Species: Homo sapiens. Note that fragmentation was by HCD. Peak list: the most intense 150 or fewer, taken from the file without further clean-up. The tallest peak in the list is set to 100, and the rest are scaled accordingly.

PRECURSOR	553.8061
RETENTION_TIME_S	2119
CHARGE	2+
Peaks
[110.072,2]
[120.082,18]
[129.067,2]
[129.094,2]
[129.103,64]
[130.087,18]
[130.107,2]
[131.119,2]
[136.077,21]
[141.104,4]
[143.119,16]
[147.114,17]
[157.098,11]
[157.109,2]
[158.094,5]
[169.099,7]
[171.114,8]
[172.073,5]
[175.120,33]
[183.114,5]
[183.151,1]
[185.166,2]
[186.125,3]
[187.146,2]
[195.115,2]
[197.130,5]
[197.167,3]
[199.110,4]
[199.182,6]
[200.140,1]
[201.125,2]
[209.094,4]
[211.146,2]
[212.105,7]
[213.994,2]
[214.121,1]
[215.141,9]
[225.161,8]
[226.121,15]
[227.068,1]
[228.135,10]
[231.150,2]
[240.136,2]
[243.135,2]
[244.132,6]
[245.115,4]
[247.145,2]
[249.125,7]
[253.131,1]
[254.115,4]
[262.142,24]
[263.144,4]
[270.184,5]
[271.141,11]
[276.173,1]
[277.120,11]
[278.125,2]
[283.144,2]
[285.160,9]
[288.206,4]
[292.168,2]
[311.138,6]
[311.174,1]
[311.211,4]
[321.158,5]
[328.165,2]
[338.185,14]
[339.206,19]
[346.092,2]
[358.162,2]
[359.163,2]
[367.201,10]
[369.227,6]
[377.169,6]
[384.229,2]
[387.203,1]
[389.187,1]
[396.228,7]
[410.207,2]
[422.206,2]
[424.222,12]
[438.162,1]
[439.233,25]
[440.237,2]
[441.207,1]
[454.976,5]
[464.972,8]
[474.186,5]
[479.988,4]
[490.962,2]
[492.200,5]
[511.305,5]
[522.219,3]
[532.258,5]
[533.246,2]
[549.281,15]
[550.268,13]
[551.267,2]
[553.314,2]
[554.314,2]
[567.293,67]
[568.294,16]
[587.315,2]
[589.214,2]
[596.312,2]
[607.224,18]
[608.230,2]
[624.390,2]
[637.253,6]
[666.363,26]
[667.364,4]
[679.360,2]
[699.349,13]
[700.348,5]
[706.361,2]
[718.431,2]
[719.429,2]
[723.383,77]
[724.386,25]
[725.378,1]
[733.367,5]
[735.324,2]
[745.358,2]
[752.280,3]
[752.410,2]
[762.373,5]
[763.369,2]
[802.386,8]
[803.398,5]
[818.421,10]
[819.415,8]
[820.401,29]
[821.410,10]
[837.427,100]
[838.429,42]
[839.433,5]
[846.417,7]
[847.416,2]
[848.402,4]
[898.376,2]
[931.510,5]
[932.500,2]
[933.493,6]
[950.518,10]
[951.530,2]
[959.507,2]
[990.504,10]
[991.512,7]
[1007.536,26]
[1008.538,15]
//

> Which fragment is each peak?
175.12 y1 +R, 338.19 y2 +Y, 439.23 y3 +T, 567.29 y4 +Q, 666.36 y5 +V, 723.38 y6 +G, 837.43 y7 +N, 950.52 y8 +I, 1007.54 y9 +G, 157.10 b2 +VG, 270.18 b3 +I, 384.23 b4 +N, 932.50 b9, 157.11 y1-H2O, 158.09 y1-NH3, 321.16 y2-NH3, 422.21 y3-NH3, 549.28 y4-H2O, 550.27 y4-NH3, 706.36 y6-NH3, 820.40 y7-NH3, 933.49 y8-NH3, 990.50 y9-NH3, 367.20 b4-NH3, 424.22 b5-NH3, 129.10 a2, 143.12 int GI-CO, 171.11 int GI, 172.07 int NG, 200.14 int IN-CO, 228.14 int IN, 271.14 int NGV, 285.16 int GIN, 136.08 imm(Y), 130.11 a2 M+1, 440.24 y3 M+1, 551.27 y4-NH3 M+1, 568.29 y4 M+1, 667.36 y5 M+1, 724.39 y6 M+1, 821.41 y7-NH3 M+1, 838.43 y7 M+1, 839.43 y7 M+2, 951.53 y8 M+1, 991.51 y9-NH3 M+1, 1008.54 y9 M+1

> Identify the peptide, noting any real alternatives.
VGINGVQTYR 99%

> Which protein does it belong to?
Protocadherin-20 (PCDH20, Q8N6Y1), residues 239 to 248.